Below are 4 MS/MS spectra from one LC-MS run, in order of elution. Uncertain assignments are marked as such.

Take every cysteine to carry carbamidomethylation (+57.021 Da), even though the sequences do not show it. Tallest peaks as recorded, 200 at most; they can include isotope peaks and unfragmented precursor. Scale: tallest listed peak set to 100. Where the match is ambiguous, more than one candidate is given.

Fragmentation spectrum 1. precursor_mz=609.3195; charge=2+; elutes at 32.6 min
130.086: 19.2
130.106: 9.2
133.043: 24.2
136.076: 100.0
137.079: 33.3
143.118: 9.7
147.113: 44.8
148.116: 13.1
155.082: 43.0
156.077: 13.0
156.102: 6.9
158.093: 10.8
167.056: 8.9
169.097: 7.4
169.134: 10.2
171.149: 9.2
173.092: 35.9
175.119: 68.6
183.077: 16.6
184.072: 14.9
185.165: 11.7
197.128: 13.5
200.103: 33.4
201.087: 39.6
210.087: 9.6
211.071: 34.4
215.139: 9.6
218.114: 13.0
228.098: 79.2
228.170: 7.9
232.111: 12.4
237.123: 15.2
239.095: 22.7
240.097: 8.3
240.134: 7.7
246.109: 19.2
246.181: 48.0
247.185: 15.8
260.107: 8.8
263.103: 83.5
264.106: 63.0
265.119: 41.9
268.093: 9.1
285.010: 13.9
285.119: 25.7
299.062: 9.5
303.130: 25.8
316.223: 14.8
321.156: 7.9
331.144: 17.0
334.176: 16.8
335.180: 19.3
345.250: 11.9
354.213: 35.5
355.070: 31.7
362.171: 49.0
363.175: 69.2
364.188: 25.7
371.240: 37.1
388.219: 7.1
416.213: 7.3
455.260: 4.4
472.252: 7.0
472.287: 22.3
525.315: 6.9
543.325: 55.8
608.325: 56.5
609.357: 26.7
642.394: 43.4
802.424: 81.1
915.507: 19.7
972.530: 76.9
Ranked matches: no peptide assigned
Neutral mass: 1216.624 Da

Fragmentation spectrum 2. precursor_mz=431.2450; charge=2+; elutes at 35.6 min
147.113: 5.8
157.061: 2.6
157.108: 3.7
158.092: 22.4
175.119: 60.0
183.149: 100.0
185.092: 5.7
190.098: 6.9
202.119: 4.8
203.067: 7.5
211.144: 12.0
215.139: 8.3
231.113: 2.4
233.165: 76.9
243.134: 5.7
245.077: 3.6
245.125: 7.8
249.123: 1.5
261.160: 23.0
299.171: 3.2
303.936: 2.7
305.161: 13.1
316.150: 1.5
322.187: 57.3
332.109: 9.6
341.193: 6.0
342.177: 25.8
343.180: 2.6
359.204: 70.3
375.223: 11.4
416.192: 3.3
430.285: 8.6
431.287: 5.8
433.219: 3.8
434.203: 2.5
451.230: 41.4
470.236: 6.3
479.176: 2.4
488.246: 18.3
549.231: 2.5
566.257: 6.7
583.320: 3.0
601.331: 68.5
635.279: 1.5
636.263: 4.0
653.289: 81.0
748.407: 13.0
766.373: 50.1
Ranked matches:
1. LFLEPSR 0.95
Modified residues: none
Chemical formula: C40H64N10O11
From protein: Plasminogen (PLG, P80010)
Taxon: Equus caballus
Neutral mass: 860.475 Da
Fragment ions: 233.165 = a2, 359.204 = y3, 601.331 = y5, 175.119 = y1, 342.177 = y3-NH3, 261.160 = b2, 158.092 = y1-NH3, 488.246 = y4, 215.139 = int(LE-CO), 245.125 = y2-NH3, 470.236 = y4-H2O, 341.193 = y3-H2O, 243.134 = int(LE), 185.092 = int(PS), 157.108 = y1-H2O, 583.320 = y5-H2O, 343.180 = y3-NH3+i

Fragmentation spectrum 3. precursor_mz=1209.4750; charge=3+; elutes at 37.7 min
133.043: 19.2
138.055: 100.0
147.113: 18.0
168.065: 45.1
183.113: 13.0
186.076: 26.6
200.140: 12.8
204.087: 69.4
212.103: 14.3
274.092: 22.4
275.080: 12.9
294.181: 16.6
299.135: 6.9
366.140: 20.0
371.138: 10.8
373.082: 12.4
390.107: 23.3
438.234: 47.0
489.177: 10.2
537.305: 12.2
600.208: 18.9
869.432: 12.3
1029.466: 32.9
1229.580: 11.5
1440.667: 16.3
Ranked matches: no confident match
Neutral mass: 3625.403 Da

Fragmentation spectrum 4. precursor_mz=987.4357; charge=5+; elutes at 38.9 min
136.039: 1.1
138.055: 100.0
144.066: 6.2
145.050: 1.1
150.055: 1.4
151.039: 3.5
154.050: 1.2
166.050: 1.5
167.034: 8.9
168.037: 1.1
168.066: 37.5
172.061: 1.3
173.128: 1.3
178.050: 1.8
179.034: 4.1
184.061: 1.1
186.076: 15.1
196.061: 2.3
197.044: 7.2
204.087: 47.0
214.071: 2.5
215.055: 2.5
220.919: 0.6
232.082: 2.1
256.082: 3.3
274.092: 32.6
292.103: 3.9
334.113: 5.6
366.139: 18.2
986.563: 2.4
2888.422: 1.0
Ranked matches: unassigned
Neutral mass: 4932.142 Da

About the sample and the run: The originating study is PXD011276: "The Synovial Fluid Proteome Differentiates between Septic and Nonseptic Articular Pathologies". This one is from Equus caballus. Synovial fluid treated with hyaluronidase, low-abundance proteins enriched with ProteoMiner beads, on-bead trypsin digestion with RapiGest; nano-LC C18 2 h gradient, Q Exactive HF positive DDA top12 HCD; Progenesis QI label-free quantification. Conditions of this sample: material: synovial fluid; health: osteochondrosis; extract: ProteoMiner low-abundance protein enrichment, on-bead tryptic digest. The proteins underwent trypsin digestion.